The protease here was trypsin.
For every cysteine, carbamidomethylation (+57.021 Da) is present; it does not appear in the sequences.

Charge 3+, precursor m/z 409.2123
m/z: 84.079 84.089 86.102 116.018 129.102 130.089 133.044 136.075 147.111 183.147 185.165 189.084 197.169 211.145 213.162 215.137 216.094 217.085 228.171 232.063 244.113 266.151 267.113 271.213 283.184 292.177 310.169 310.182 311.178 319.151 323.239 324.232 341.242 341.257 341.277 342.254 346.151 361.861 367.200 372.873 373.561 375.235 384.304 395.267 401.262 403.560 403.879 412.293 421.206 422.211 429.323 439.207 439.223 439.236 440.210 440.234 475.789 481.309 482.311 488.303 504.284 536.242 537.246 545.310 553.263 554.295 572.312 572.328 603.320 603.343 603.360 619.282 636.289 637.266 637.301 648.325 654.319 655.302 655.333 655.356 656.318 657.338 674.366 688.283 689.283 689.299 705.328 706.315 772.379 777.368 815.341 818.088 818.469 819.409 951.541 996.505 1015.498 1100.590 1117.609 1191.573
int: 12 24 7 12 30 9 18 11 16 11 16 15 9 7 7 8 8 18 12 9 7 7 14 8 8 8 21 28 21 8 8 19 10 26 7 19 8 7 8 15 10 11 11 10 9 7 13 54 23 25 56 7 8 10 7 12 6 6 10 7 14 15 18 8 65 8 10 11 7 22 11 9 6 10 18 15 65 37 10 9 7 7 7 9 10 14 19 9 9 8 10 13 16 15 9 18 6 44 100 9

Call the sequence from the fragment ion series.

Precursor neutral mass is 1224.615 Da (m/z 409.2123, charge state 3+).

In the y series, reading runs from the C-terminus and begins at water plus a proton (19.018):
y1 147.111: +128.093 = K
y2 310.182: +163.071 = Y
y3 439.223: +129.041 = E
y4 553.263: +114.040 = N
y5 654.319: +101.056 = T
Whole peptide (MH+) minus the last y ion: 571.30 = residues not identified by this step

b series, reading in from the N-terminus, initial value a proton (1.007):
b2 228.171: +227.164 = a gap (could be K + V, in either order)
b3 341.257: +113.086 = L/I
b4 412.293: +71.036 = A
b5 572.328: +160.035 = C(+57.02)

What the steps support is [gap 227.164]LACTNEYK; they leave the rest open. L is written for L/I.

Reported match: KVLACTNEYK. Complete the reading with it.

227.164 Da is KV, whose residues add up to 227.163.
The whole peptide comes to 1224.617 Da, against 1224.615 measured.

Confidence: 99%
Annotation: {"553.26": "y_4", "654.32": "y_5", "412.29": "b_4", "129.10": "y_1-H2O", "310.18": "y_2", "341.26": "b_3", "421.21": "y_3-H2O", "324.23": "b_3-NH3", "133.04": "C(cam) immonium", "147.11": "y_1", "536.24": "y_4-NH3", "228.17": "b_2", "136.08": "Y immonium", "572.33": "b_5", "395.27": "b_4-NH3", "130.09": "y_1-NH3", "655.36": "b_6-H2O", "439.22": "y_3", "323.24": "b_3-H2O", "319.15": "y_5-NH3++", "211.15": "b_2-NH3", "636.29": "y_5-H2O"}